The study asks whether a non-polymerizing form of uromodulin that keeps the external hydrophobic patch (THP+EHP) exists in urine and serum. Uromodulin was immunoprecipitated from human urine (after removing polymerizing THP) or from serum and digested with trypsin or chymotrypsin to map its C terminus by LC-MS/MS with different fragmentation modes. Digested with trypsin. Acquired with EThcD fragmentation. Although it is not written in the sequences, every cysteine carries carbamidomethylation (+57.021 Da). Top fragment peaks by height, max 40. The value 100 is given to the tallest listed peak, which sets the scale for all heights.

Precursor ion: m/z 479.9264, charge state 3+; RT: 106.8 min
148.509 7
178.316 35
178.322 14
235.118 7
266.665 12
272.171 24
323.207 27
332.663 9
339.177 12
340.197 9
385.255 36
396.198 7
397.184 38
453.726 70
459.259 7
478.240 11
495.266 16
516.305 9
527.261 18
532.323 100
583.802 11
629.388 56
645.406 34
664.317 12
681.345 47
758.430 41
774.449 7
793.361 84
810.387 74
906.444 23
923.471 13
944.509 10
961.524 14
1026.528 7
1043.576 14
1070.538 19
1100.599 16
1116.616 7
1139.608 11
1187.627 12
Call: HPSGVWEIFIPR
P(correct): 0.75
Competing matches: HPSGVWELFIPR [0.25]
Measured neutral mass: 1436.757 Da
Labelled peaks, taking the likeliest candidate:
272.17 → y2
385.26 → y3
532.32 → y4
266.67 → y4²⁺
645.41 → y5
323.21 → y5²⁺
774.45 → y6
1116.62 → y9
516.31 → z4
629.39 → z5
758.43 → z6
944.51 → z7
1043.58 → z8
1100.60 → z9
1187.63 → z10
235.12 → b2
478.24 → b5
664.32 → b6
332.66 → b6²⁺
793.36 → b7
397.18 → b7²⁺
906.44 → b8
453.73 → b8²⁺
527.26 → b9²⁺
583.80 → b10²⁺
339.18 → c3
396.20 → c4
495.27 → c5
681.35 → c6
810.39 → c7
923.47 → c8
1070.54 → c9